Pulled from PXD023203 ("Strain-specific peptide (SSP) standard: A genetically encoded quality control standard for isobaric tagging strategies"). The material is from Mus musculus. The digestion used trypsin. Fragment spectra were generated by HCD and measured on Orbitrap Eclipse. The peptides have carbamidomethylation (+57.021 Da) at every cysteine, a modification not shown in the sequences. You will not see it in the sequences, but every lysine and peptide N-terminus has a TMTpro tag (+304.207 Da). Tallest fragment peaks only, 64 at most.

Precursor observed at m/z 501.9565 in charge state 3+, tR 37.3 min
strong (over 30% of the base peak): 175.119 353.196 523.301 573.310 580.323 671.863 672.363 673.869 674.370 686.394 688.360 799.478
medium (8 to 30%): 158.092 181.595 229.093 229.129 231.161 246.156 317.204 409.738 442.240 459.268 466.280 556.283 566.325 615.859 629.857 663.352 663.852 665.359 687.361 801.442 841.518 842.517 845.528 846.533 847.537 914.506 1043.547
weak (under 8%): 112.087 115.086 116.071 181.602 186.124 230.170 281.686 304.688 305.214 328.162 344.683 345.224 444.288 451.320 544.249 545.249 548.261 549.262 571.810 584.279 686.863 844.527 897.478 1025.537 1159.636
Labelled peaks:
mz,ion
175.119,y1
246.156,y2
345.224,y3
459.268,y4
573.310,y5
686.394,y6
799.478,y7
914.506,y8
1043.547,y9
231.161,b1^2
353.196,b3^2
409.738,b4^2
466.280,b5^2
523.301,b6^2
1159.636,b7
580.323,b7^2
629.857,b8^2
158.092,y1-NH3
229.129,y2-NH3
442.240,y4-NH3
556.283,y5-NH3
897.478,y8-NH3
1025.537,y9-H2O
688.360,b3-NH3
344.683,b3-NH3^2
801.442,b4-NH3
571.810,b7-NH3^2
229.093,int NN
328.162,int NNV
112.087,imm(R-NH3)
305.214,whole tag
Likeliest peptide: REDLLNNVAR (99%)
Modifications: only the fixed ones
Chemical formula: C57[13C]7H111N19[15N]2O20
Bond coverage: 9 of 9
Source protein: 4-aminobutyrate aminotransferase, mitochondrial (Abat, P61922)
Taxon: Mus musculus